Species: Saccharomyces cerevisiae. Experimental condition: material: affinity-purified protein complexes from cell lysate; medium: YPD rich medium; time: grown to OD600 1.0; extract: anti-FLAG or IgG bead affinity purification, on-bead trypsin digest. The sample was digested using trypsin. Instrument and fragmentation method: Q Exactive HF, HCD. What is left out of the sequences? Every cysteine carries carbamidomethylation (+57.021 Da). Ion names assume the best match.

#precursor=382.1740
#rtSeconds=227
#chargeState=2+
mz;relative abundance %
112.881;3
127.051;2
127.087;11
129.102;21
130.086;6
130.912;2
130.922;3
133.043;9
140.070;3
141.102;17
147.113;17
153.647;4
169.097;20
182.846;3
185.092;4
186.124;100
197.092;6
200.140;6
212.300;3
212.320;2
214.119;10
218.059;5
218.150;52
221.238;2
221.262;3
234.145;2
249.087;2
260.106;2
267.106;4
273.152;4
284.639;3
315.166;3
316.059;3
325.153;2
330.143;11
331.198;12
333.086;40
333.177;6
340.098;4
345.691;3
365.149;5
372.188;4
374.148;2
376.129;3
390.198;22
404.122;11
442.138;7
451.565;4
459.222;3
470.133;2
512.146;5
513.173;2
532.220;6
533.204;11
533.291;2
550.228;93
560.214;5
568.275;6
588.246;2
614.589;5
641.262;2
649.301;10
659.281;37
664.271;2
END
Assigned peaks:
147.11	y1 +K
218.15	y2 +A
333.18	y3 +D
390.20	y4 +G
550.23	y5 +C
649.30	y6 +V
325.15	y6(2+)
214.12	b2 +NV
374.15	b3 +C
129.10	y1-H2O
130.09	y1-NH3
200.14	y2-H2O
315.17	y3-H2O
372.19	y4-H2O
532.22	y5-H2O
533.20	y5-NH3
267.11	y5-NH3(2+)
197.09	b2-NH3
186.12	a2
218.06	internal-CG
260.11	internal-VC
333.09	internal-CGD
404.12	internal-CGDA
133.04	immonium C(cam)
Putative IDs: {"NVCGDAK": "firm, 99%"}
Calculated mass: 762.3330 Da
Precursor mass error: +0.5 ppm
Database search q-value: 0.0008
Species: Saccharomyces cerevisiae
Precursor neutral mass: 762.333 Da